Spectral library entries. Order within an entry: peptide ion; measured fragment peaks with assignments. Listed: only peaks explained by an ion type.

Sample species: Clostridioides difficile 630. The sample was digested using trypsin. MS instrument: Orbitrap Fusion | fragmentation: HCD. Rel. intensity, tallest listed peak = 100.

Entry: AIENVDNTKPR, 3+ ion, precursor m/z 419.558
[157.134,100%] (a2)
[175.119,24%] (y1)
[185.129,15%] (b2)
[216.098,7%] (int(NT))
[226.082,28%] (int(EN-H2O))
[230.150,4%] (int(TK))
[244.093,23%] (int(EN))
[255.145,9%] (y2-NH3)
[272.171,56%] (y2)
[308.182,6%] (y5²⁺)
[331.126,5%] (int(DNT))
[365.696,10%] (y6²⁺)
[400.267,17%] (y3)
[501.315,21%] (y4)
[615.358,39%] (y5)
[712.371,7%] (y6-H2O)
[713.359,16%] (y6-NH3)
[730.385,70%] (y6)
[829.452,23%] (y7)
[943.498,4%] (y8)
Chance of being right: 0.99

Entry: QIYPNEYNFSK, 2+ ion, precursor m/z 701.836
[147.113,10%] (y1)
[212.103,17%] (int(PN))
[214.155,100%] (a2)
[216.134,4%] (y2-H2O)
[224.139,28%] (b2-H2O)
[225.123,6%] (b2-NH3)
[234.145,19%] (y2)
[242.150,31%] (b2)
[244.093,4%] (int(NE))
[278.114,6%] (int(YN))
[341.146,21%] (int(PNE))
[349.150,2%] (int(NFS))
[381.212,13%] (y3)
[387.201,15%] (b3-H2O)
[389.146,3%] (int(NEY-H2O))
[405.214,6%] (b3)
[407.153,6%] (int(NEY))
[425.183,3%] (int(YNF))
[478.233,4%] (y4-NH3)
[491.222,7%] (y8-NH3²⁺)
[495.257,21%] (y4)
[499.732,19%] (y8²⁺)
[504.208,15%] (int(YPNE))
[581.264,2%] (y9²⁺)
[618.252,10%] (int(PNEYN))
[658.319,20%] (y5)
[692.832,3%] (p-H2O²⁺)
[727.339,6%] (b6-H2O)
[765.317,9%] (int(PNEYNF))
[769.354,4%] (y6-H2O)
[787.366,14%] (y6)
[884.374,8%] (y7-NH3)
[890.402,3%] (b7-H2O)
[901.406,27%] (y7)
[980.452,4%] (y8-H2O)
[981.431,9%] (y8-NH3)
[998.459,67%] (y8)
[1004.451,8%] (b8-H2O)
[1144.497,3%] (y9-NH3)
[1161.519,25%] (y9)
Chance of being right: 0.99

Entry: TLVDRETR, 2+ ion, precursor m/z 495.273
[158.092,8%] (y1-NH3)
[175.119,39%] (y1)
[187.144,100%] (a2)
[215.139,48%] (b2)
[259.142,10%] (y2-NH3)
[272.647,8%] (y4-NH3²⁺)
[276.167,84%] (y2)
[281.159,80%] (y4²⁺)
[388.204,9%] (y6²⁺)
[405.210,9%] (y3)
[486.267,20%] (p-H2O²⁺)
[544.289,11%] (y4-NH3)
[585.335,22%] (b5)
[659.313,46%] (y5-NH3)
[686.385,37%] (a6)
[714.383,29%] (b6)
[758.382,81%] (y6-NH3)
Chance of being right: 0.95

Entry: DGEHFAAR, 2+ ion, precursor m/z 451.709
[175.118,33%] (y1)
[229.130,10%] (y2-NH3)
[301.165,50%] (y5²⁺)
[317.194,43%] (y3)
[324.128,12%] (int(GEH))
[394.196,31%] (y7²⁺)
[443.196,24%] (p-NH3²⁺)
[464.260,100%] (y4)
[601.320,30%] (y5)
Chance of being right: 0.99